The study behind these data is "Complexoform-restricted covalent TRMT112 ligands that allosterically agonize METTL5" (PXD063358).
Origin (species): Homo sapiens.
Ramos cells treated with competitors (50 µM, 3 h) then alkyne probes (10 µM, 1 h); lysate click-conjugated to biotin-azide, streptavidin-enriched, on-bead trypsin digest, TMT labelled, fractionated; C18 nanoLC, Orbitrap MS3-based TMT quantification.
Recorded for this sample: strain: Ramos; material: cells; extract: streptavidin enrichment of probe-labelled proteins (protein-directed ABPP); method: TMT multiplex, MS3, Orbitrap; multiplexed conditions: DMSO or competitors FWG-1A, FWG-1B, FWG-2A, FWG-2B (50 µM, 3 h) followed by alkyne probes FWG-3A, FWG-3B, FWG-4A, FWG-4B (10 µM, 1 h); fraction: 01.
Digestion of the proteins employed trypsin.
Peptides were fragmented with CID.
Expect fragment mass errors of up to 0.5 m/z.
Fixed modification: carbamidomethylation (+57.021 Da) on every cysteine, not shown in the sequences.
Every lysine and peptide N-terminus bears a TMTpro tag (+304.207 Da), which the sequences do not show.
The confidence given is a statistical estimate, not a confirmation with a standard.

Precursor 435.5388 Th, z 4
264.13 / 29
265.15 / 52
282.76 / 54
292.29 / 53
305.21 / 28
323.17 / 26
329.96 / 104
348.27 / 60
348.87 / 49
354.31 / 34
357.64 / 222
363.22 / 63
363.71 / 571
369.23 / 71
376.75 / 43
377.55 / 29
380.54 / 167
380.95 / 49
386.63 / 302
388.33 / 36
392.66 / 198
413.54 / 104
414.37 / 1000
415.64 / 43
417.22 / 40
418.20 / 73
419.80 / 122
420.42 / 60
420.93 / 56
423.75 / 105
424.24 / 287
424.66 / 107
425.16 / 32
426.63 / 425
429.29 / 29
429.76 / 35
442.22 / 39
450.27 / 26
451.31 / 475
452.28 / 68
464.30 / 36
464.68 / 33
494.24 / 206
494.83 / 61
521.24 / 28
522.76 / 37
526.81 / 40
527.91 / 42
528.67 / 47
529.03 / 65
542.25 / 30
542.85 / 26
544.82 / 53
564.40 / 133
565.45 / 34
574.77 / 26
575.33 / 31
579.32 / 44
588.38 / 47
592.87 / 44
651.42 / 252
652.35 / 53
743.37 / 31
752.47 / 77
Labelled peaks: 451.31 (y1 +K) | 564.40 (y2 +L) | 651.42 (y3 +S) | 752.47 (y4 +T) | 494.24 (b3^2+ +KHI) | 363.71 (b4^3+ +T) | 392.66 (b5^3+ +S) | 452.28 (y1 iso1) | 565.45 (y2 iso1) | 652.35 (y3 iso1)
Plausible peptides:
1. KHITSLK: 95%
Modifications: only the fixed ones
Chemical formula: C61[13C]21H142N14[15N]6O19
Monoisotopic mass: 1738.1287 Da
Error: -1.5 ppm
Share of listed intensity explained: 30%
Cleavages seen: 4 of 6
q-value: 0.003
Neutral mass: 1738.126 Da
Order not shown by the fragments: K1-I3